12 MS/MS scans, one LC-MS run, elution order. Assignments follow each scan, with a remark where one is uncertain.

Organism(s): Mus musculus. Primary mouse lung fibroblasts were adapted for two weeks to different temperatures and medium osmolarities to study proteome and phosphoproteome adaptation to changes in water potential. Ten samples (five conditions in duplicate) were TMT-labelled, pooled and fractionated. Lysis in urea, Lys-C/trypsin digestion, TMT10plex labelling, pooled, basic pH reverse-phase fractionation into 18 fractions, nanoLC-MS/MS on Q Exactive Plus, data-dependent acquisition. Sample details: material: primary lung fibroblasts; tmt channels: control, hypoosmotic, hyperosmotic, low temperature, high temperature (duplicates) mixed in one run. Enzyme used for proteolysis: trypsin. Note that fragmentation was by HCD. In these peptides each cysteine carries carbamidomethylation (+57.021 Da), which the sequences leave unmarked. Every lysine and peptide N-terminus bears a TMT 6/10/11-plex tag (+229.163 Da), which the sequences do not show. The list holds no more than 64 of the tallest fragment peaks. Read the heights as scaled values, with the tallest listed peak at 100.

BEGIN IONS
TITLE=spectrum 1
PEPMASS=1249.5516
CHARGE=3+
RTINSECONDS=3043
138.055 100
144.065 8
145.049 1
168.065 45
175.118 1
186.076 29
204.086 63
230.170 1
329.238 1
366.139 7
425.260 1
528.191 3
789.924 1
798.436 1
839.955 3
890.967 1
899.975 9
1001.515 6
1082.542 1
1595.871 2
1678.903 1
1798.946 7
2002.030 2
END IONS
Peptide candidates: {"VVN(+2149.77)STTGPGEHLR as its M+1 isotope": "90%"}
Modified residues: an N-glycan of composition HexNAc5Hex7 on N3; Explained intensity: 97%; Backbone bonds with an ion: 3 of 12; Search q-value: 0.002
Marked peaks:
* 175.118 = y(1)
* 425.260 = y(3)
* 329.238 = b(1)
* 138.055 = HexNAc fragment oxonium
* 144.065 = HexNAc fragment oxonium
* 168.065 = HexNAc-2H2O oxonium
* 186.076 = HexNAc-H2O oxonium
* 204.086 = HexNAc oxonium
* 366.139 = HexHexNAc oxonium
* 528.191 = Hex2HexNAc oxonium
* 798.436 = Y0^2
* 899.975 = Y1^2
* 1001.515 = Y2^2
* 1082.542 = Y3^2
* 1595.871 = Y0
* 1798.946 = Y1
* 2002.030 = Y2
* 230.170 = tag ion

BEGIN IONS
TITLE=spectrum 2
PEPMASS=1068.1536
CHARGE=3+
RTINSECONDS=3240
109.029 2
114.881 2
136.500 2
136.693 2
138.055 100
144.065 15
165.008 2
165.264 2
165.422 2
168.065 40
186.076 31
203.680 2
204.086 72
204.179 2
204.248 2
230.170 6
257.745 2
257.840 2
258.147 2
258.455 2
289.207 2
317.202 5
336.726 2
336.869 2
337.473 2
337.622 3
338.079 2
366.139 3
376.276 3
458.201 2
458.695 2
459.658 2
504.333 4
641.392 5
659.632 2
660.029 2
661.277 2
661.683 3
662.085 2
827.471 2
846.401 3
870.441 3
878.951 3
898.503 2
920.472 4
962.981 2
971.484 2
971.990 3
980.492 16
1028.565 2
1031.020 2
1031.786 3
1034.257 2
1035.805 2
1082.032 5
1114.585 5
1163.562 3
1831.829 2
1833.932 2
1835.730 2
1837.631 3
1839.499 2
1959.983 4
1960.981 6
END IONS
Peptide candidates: {"SPN(+1444.53)DSEAWHQK as its M+1 isotope": "90%"}
Modified residues: an N-glycan of composition HexNAc4Hex3Fuc1 on N3; Explained intensity: 78%; Backbone bonds with an ion: 7 of 10; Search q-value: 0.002
Marked peaks:
* 376.276 = y(1)
* 504.333 = y(2)
* 641.392 = y(3)
* 827.471 = y(4)
* 898.503 = y(5)
* 1114.585 = y(7)
* 317.202 = b(1)
* 289.207 = a(1)
* 138.055 = HexNAc fragment oxonium
* 144.065 = HexNAc fragment oxonium
* 168.065 = HexNAc-2H2O oxonium
* 186.076 = HexNAc-H2O oxonium
* 204.086 = HexNAc oxonium
* 366.139 = HexHexNAc oxonium
* 878.951 = Y0^2
* 980.492 = Y1^2
* 1082.032 = Y2^2
* 1959.983 = Y1
* 230.170 = tag ion
* 1960.981 = Y1 iso1

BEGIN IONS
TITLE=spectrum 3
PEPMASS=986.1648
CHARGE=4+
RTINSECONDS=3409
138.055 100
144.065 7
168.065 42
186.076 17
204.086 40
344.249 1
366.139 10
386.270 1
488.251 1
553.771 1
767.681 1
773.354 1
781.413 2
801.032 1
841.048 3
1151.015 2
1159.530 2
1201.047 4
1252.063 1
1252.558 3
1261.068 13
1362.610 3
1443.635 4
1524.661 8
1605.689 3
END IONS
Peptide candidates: {"RHEEGHMLN(+1622.58)CTCFGQGR as its M+1 isotope": "90%"}
Modified residues: an N-glycan of composition HexNAc4Hex5 on N9; Explained intensity: 95%; Backbone bonds with an ion: 4 of 16; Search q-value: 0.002
Marked peaks:
* 386.270 = b(1)
* 781.413 = b(4)
* 488.251 = b(6)^2
* 553.771 = b(7)^2
* 138.055 = HexNAc fragment oxonium
* 144.065 = HexNAc fragment oxonium
* 168.065 = HexNAc-2H2O oxonium
* 186.076 = HexNAc-H2O oxonium
* 204.086 = HexNAc oxonium
* 366.139 = HexHexNAc oxonium
* 773.354 = Y0^3
* 841.048 = Y1^3
* 1159.530 = Y0^2
* 1261.068 = Y1^2
* 1362.610 = Y2^2
* 1443.635 = Y3^2
* 1524.661 = Y4^2
* 1605.689 = Y5^2

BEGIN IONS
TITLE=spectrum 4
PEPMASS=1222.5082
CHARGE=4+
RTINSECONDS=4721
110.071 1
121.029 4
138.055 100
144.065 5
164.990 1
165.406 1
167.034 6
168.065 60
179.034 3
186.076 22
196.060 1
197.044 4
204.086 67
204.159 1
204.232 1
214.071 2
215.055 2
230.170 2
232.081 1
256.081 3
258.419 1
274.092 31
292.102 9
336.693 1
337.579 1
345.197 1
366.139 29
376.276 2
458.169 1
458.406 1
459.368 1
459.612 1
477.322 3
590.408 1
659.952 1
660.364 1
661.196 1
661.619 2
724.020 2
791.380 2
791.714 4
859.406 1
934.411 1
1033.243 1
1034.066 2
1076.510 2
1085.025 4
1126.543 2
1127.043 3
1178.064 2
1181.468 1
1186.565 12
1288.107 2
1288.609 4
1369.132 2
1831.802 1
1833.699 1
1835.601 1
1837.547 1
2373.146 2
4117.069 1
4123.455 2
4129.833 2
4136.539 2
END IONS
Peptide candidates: {"DTCAQECSHFNLTK plus an N-glycan near 2718 Da; its composition is open": "90%"}
Marked peaks:
* 376.276 = y(1)
* 477.322 = y(2)
* 590.408 = y(3)
* 345.197 = b(1)
* 934.411 = b(6)
* 1181.468 = b(8)
* 138.055 = HexNAc fragment oxonium
* 144.065 = HexNAc fragment oxonium
* 168.065 = HexNAc-2H2O oxonium
* 186.076 = HexNAc-H2O oxonium
* 204.086 = HexNAc oxonium
* 366.139 = HexHexNAc oxonium
* 791.380 = Y1^3
* 1085.025 = Y0^2
* 1186.565 = Y1^2
* 1288.107 = Y2^2
* 1369.132 = Y3^2
* 110.071 = imm H
* 230.170 = tag ion
* 791.714 = Y1^3 iso1
* 1288.609 = Y2^2 iso1

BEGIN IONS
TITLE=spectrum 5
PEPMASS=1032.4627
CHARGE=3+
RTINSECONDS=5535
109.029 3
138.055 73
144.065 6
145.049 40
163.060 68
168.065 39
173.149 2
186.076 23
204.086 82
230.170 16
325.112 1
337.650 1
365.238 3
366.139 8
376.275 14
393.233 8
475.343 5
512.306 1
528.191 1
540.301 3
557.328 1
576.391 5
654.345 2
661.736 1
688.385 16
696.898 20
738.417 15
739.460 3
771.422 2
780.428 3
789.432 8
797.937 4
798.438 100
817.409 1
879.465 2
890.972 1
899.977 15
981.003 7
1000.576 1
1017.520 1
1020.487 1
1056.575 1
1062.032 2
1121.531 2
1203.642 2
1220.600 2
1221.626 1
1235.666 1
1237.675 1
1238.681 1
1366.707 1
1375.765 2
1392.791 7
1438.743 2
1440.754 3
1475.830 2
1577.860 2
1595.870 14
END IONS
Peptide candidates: {"YFN(+1702.58)YTVK": "90%"}
Modified residues: an N-glycan of composition HexNAc2Hex8 on N3; Precursor error: -0.2 ppm; Explained intensity: 70%; Backbone bonds with an ion: 6 of 6; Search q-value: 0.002
Marked peaks:
* 376.275 = y(1)
* 475.343 = y(2)
* 576.391 = y(3)
* 739.460 = y(4)
* 393.233 = b(1)
* 540.301 = b(2)
* 654.345 = b(3)
* 817.409 = b(4)
* 1017.520 = b(6)
* 365.238 = a(1)
* 512.306 = a(2)
* 138.055 = HexNAc fragment oxonium
* 144.065 = HexNAc fragment oxonium
* 168.065 = HexNAc-2H2O oxonium
* 186.076 = HexNAc-H2O oxonium
* 204.086 = HexNAc oxonium
* 366.139 = HexHexNAc oxonium
* 528.191 = Hex2HexNAc oxonium
* 696.898 = Y0^2
* 798.438 = Y1^2
* 899.977 = Y2^2
* 981.003 = Y3^2
* 1062.032 = Y4^2
* 1392.791 = Y0
* 1595.870 = Y1
* 230.170 = tag ion

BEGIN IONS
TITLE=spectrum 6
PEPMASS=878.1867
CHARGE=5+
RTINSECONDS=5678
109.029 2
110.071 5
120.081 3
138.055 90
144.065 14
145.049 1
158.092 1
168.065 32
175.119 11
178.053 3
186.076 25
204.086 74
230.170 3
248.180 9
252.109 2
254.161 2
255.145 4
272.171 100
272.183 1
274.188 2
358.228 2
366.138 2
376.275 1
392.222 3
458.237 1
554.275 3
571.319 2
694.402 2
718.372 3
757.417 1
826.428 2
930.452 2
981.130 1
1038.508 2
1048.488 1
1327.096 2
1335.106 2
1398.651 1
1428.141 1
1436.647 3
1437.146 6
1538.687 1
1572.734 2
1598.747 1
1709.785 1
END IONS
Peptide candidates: no peptide assigned

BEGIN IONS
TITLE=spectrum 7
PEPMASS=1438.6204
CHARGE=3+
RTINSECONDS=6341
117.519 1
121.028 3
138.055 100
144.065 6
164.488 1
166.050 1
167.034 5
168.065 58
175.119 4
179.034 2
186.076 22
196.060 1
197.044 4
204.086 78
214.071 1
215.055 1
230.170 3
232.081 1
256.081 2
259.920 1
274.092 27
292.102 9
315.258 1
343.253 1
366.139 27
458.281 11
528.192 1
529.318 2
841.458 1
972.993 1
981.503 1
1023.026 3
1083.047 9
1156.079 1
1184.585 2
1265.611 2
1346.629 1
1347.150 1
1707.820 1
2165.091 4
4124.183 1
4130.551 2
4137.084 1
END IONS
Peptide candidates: {"LDAPTNLQFVN(+2350.83)ETDR as its M+1 isotope": "90%"}
Modified residues: an N-glycan of composition HexNAc4Hex5Fuc1NeuAc2 on N11; Explained intensity: 91%; Backbone bonds with an ion: 5 of 14; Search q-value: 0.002
Marked peaks:
* 175.119 = y(1)
* 343.253 = b(1)
* 458.281 = b(2)
* 529.318 = b(3)
* 841.458 = b(6)
* 315.258 = a(1)
* 138.055 = HexNAc fragment oxonium
* 144.065 = HexNAc fragment oxonium
* 168.065 = HexNAc-2H2O oxonium
* 186.076 = HexNAc-H2O oxonium
* 204.086 = HexNAc oxonium
* 274.092 = NeuAc-H2O oxonium
* 292.102 = NeuAc oxonium
* 366.139 = HexHexNAc oxonium
* 528.192 = Hex2HexNAc oxonium
* 981.503 = Y0^2
* 1083.047 = Y1^2
* 1156.079 = Y1+Fuc^2
* 1184.585 = Y2^2
* 1265.611 = Y3^2
* 1346.629 = Y4^2
* 2165.091 = Y1
* 230.170 = tag ion

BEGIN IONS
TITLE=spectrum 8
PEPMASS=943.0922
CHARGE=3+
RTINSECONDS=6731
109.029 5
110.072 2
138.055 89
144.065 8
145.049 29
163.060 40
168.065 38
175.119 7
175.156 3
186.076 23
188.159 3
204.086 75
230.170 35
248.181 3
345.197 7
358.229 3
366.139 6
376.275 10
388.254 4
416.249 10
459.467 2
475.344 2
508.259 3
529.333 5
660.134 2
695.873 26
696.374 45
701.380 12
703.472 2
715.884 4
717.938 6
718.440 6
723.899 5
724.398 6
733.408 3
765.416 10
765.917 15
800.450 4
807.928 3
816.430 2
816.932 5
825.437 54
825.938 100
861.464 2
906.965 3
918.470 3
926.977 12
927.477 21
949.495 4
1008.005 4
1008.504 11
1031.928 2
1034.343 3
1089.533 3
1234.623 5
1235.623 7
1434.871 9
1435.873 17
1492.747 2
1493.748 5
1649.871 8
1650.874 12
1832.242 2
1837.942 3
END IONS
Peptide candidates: {"WLGDVLSN(+1378.48)ASR as its M+2 isotope": "90%"}
Modified residues: an N-glycan of composition HexNAc2Hex6 on N8; Explained intensity: 64%; Backbone bonds with an ion: 5 of 10; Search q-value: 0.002
Marked peaks:
* 175.119 = y(1)
* 918.470 = y(9)
* 416.249 = b(1)
* 529.333 = b(2)
* 701.380 = b(4)
* 800.450 = b(5)
* 388.254 = a(1)
* 138.055 = HexNAc fragment oxonium
* 144.065 = HexNAc fragment oxonium
* 168.065 = HexNAc-2H2O oxonium
* 186.076 = HexNAc-H2O oxonium
* 204.086 = HexNAc oxonium
* 366.139 = HexHexNAc oxonium
* 723.899 = Y0^2
* 825.437 = Y1^2
* 926.977 = Y2^2
* 1008.005 = Y3^2
* 1649.871 = Y1
* 230.170 = tag ion
* 724.398 = Y0^2 iso1
* 825.938 = Y1^2 iso1
* 927.477 = Y2^2 iso1
* 1008.504 = Y3^2 iso1
* 1650.874 = Y1 iso1

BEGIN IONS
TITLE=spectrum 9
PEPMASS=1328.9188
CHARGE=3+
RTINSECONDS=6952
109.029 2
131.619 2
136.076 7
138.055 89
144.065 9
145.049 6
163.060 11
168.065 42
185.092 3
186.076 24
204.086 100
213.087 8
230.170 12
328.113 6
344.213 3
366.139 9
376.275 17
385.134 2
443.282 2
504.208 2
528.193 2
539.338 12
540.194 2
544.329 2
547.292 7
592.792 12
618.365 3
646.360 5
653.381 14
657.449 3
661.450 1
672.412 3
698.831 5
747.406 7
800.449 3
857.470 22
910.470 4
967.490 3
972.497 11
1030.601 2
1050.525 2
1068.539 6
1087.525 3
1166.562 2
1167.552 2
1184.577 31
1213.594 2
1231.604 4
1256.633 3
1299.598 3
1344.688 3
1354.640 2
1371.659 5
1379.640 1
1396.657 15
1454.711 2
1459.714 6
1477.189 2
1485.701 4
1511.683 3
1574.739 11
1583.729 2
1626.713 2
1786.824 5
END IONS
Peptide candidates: no peptide assigned

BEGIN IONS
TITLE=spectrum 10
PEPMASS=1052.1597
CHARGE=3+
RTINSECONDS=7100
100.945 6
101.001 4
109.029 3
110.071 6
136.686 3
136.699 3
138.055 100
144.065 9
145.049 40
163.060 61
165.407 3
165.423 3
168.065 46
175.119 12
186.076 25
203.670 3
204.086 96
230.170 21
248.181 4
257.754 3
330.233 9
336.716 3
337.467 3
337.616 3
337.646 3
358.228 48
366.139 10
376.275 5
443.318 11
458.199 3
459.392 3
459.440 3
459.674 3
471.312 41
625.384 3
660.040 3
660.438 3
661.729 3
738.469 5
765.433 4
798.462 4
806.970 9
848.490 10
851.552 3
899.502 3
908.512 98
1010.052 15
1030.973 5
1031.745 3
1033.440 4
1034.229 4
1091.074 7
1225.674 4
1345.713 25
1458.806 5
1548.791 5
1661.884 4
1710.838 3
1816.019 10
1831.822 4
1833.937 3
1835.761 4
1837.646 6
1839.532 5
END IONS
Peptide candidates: {"QIPGLIQN(+1540.53)MTIR as its M+1 isotope": "90%"}
Modified residues: an N-glycan of composition HexNAc2Hex7 on N8; Explained intensity: 67%; Backbone bonds with an ion: 6 of 11; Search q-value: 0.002
Marked peaks:
* 175.119 = y(1)
* 358.228 = b(1)
* 471.312 = b(2)
* 625.384 = b(4)
* 738.469 = b(5)
* 851.552 = b(6)
* 330.233 = a(1)
* 443.318 = a(2)
* 138.055 = HexNAc fragment oxonium
* 144.065 = HexNAc fragment oxonium
* 168.065 = HexNAc-2H2O oxonium
* 186.076 = HexNAc-H2O oxonium
* 204.086 = HexNAc oxonium
* 366.139 = HexHexNAc oxonium
* 806.970 = Y0^2
* 908.512 = Y1^2
* 1010.052 = Y2^2
* 1091.074 = Y3^2
* 1816.019 = Y1
* 230.170 = tag ion

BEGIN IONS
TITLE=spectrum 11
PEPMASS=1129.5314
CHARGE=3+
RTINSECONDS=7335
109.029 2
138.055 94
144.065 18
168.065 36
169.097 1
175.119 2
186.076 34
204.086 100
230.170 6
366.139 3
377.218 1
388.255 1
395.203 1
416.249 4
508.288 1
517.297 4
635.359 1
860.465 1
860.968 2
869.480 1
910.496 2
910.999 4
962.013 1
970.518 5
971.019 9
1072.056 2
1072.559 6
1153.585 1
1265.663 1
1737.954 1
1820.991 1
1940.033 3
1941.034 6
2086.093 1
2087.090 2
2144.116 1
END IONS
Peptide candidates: {"WTPLN(+1647.61)SSTIIGYR as its M+2 isotope": "90%"}
Modified residues: an N-glycan of composition HexNAc5Hex3Fuc1 on N5; Explained intensity: 94%; Backbone bonds with an ion: 5 of 12; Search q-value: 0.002
Marked peaks:
* 175.119 = y(1)
* 395.203 = y(3)
* 508.288 = y(4)
* 416.249 = b(1)
* 517.297 = b(2)
* 910.496 = b(6)-H2O
* 388.255 = a(1)
* 138.055 = HexNAc fragment oxonium
* 144.065 = HexNAc fragment oxonium
* 168.065 = HexNAc-2H2O oxonium
* 186.076 = HexNAc-H2O oxonium
* 204.086 = HexNAc oxonium
* 366.139 = HexHexNAc oxonium
* 970.518 = Y1^2
* 1072.056 = Y2^2
* 1940.033 = Y1
* 2086.093 = Y1+Fuc
* 230.170 = tag ion
* 971.019 = Y1^2 iso1
* 1072.559 = Y2^2 iso1
* 1941.034 = Y1 iso1
* 2087.090 = Y1+Fuc iso1

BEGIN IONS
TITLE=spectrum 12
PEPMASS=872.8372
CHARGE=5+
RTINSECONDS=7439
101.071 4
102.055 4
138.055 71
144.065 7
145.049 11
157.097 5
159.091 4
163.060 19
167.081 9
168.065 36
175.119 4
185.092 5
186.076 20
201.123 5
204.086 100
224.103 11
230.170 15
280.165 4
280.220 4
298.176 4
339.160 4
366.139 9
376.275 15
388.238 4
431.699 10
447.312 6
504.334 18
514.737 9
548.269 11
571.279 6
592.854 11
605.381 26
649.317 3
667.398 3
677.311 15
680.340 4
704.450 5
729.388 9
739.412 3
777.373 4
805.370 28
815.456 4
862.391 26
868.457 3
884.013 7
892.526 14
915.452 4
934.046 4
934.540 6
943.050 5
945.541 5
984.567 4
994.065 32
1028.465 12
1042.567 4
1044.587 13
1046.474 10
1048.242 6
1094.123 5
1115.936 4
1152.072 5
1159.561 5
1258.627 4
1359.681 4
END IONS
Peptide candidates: {"GTCEQGPSIVTPPKDIWN(+1216.42)VTGAK as its M+1 isotope": "90%"}
Modified residues: an N-glycan of composition HexNAc2Hex5 on N18; Explained intensity: 75%; Backbone bonds with an ion: 14 of 22; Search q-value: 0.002
Marked peaks:
* 376.275 = y(1)
* 447.312 = y(2)
* 504.334 = y(3)
* 605.381 = y(4)
* 704.450 = y(5)
* 892.526 = y(12)^2
* 943.050 = y(13)^2
* 388.238 = b(2)
* 548.269 = b(3)
* 677.311 = b(4)
* 805.370 = b(5)
* 862.391 = b(6)
* 1046.474 = b(8)
* 1159.561 = b(9)
* 1258.627 = b(10)
* 1359.681 = b(11)
* 884.013 = y(12)-NH3^2
* 934.046 = y(13)-H2O^2
* 934.540 = y(13)-NH3^2
* 1028.465 = b(8)-H2O
* 649.317 = a(4)
* 777.373 = a(5)
* 138.055 = HexNAc fragment oxonium
* 144.065 = HexNAc fragment oxonium
* 168.065 = HexNAc-2H2O oxonium
* 186.076 = HexNAc-H2O oxonium
* 204.086 = HexNAc oxonium
* 366.139 = HexHexNAc oxonium
* 1048.242 = Y0^3
* 1115.936 = Y1^3
* 157.097 = int. PS-CO
* 167.081 = int. PS-H2O
* 185.092 = int. PS
* 201.123 = int. SI
* 280.165 = int. PSI-H2O
* 298.176 = int. PSI
* 667.398 = int. PPKD
* 101.071 = imm Q
* 102.055 = imm E
* 159.091 = imm W
* 230.170 = tag ion